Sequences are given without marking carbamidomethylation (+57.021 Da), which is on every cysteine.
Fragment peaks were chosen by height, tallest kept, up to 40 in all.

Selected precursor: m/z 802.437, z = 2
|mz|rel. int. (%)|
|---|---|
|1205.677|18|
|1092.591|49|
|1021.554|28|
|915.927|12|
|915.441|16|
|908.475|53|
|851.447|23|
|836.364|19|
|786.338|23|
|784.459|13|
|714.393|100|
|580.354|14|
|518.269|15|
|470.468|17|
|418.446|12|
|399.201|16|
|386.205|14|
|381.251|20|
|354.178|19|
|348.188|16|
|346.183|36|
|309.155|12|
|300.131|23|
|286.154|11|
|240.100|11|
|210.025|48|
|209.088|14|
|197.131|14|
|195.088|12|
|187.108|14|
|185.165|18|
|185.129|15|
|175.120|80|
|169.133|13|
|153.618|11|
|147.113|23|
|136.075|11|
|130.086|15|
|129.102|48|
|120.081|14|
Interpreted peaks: 175.12 [y1 +R], 518.27 [y6], 714.39 [y8 +PV], 851.45 [y9 +H], 908.48 [y10 +G], 1021.55 [y11 +L], 1092.59 [y12 +A], 1205.68 [y13 +I], 399.20 [b5], 286.15 [y3-NH3], 169.13 [internal PV-CO], 185.13 [internal AI], 195.09 [internal GH], 197.13 [internal PV], 300.13 [internal NGGA]
Putative peptide: VNGGAIALGHPVGASGAR [highly likely, 90%]
Mods: none; Chemical formula: C68H114N24O21; Calculated mass: 1602.8590 Da; Backbone bonds with an ion: 8 of 17; Peptide ends: one end was not made by the enzyme; Residues the ladder does not order: V1-A5, P11-V12, G13-A17

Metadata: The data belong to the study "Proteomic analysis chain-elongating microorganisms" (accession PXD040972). Enzyme used for proteolysis: trypsin. Run on Q Exactive, fragmented with HCD.